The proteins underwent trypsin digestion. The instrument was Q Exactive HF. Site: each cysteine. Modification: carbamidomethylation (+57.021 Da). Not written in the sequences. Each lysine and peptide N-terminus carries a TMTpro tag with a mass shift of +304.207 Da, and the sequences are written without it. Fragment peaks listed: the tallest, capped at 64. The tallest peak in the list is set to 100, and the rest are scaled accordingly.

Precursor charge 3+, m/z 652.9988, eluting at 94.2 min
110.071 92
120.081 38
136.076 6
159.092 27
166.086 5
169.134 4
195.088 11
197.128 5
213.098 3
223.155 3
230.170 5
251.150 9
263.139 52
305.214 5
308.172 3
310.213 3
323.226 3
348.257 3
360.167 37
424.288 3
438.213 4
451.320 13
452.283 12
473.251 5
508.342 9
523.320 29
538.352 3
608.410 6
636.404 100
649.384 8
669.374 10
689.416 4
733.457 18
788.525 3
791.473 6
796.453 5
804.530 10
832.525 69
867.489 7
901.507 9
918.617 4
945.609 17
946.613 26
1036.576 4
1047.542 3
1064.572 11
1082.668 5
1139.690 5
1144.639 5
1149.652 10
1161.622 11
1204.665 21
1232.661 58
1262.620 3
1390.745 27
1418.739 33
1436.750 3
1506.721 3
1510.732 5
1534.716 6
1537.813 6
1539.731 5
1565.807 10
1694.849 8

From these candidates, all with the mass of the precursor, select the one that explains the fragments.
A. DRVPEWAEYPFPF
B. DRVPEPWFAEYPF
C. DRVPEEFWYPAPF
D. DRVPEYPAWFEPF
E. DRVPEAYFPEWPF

Candidate D. In terms of matched b and y ions, the counts are 4 for A, 4 for B, 4 for C, 9 for D and 4 for E.

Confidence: 99%
Peak identities:
- imm(F), 120.081
- imm(Y), 136.076
- imm(W), 159.092
- y1, 166.086
- y2, 263.139
- whole tag, 305.214
- b5, 901.507
- a6, 1036.576
- b6-NH3, 1047.542
- b6, 1064.572
- b7, 1161.622
- a8, 1204.665
- b8, 1232.661
- a9, 1390.745
- b9, 1418.739
- a10, 1537.813
- b10, 1565.807
- b11, 1694.849